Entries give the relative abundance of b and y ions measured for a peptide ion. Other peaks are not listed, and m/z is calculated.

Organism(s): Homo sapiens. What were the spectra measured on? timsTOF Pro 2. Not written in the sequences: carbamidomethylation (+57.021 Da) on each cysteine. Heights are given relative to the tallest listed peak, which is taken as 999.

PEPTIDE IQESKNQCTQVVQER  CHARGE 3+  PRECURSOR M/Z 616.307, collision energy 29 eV
432.220 | 999 y3
531.289 | 632 y4
630.357 | 539 y5
738.865 | 172 y12++
758.416 | 343 y6
803.386 | 180 y13++
859.463 | 585 y7
867.415 | 843 y14++

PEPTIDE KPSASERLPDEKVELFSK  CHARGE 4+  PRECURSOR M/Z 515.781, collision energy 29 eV
234.145 | 602 y2
381.213 | 404 y3
435.246 | 999 b8++
490.277 | 831 y8++
494.297 | 846 y4
541.285 | 549 b10++
605.807 | 686 b11++
623.340 | 679 y5
669.854 | 801 b12++
722.408 | 519 y6
756.400 | 397 b7
783.910 | 572 b14++
795.430 | 359 y13++
850.503 | 290 y7
917.981 | 420 y16++
979.546 | 359 y8
1210.606 | 175 b11

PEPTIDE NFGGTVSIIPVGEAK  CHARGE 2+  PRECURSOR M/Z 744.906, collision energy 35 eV
262.119 | 116 b2
319.140 | 78 b3
376.162 | 157 b4
404.214 | 145 y4
477.209 | 101 b5
503.282 | 75 y5
576.278 | 52 b6
600.335 | 999 y6
663.310 | 82 b7
713.419 | 269 y7
776.394 | 93 b8
826.503 | 99 y8
889.478 | 136 b9
913.535 | 293 y9
1012.604 | 232 y10
1113.651 | 31 y11
1170.673 | 88 y12
1227.694 | 76 y13

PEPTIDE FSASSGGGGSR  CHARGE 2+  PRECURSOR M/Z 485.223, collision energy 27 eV
306.145 | 254 b3
393.177 | 472 b4
433.215 | 254 y5
490.237 | 509 y6
577.269 | 634 y7
664.301 | 462 y8
735.338 | 999 y9
822.370 | 486 y10

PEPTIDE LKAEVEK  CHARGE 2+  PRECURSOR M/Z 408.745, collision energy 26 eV
242.186 | 349 b2
276.155 | 554 y2
375.224 | 746 y3
442.266 | 253 b4
504.266 | 763 y4
541.334 | 39 b5
575.304 | 999 y5
670.377 | 135 b6
703.398 | 554 y6